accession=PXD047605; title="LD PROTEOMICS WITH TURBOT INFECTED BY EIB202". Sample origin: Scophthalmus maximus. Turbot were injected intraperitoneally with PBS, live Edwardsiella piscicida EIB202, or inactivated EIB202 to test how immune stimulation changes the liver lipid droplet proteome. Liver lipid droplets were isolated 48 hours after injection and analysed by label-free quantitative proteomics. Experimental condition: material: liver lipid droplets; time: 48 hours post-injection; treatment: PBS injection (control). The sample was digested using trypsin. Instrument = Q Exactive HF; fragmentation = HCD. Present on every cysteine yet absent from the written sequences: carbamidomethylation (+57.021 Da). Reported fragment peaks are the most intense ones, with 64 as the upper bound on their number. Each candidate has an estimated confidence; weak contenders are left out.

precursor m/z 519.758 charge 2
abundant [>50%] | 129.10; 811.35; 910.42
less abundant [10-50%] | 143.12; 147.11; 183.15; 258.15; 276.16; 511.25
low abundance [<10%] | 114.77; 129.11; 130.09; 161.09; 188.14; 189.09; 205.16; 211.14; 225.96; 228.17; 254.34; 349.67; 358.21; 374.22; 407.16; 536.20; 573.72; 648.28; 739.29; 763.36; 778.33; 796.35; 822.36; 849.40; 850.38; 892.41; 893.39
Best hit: KVYNEEEK [firm, 99%]
Modified residues: none; Chemical formula: C45H71N11O17; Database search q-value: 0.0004; Precursor neutral mass: 1037.501 Da; Order taken from the database: N4-E6
Fragment matches:
ion	m/z
y1-18	129.10
y1-17	130.09
y1	147.11
b2-17	211.14
b2	228.17
y2-18	258.15
y2	276.16
p-17(2+)	511.25
int YNEE	536.20
y5	648.28
b6	763.36
y6	811.35
b7	892.41
y7-17	893.39
y7	910.42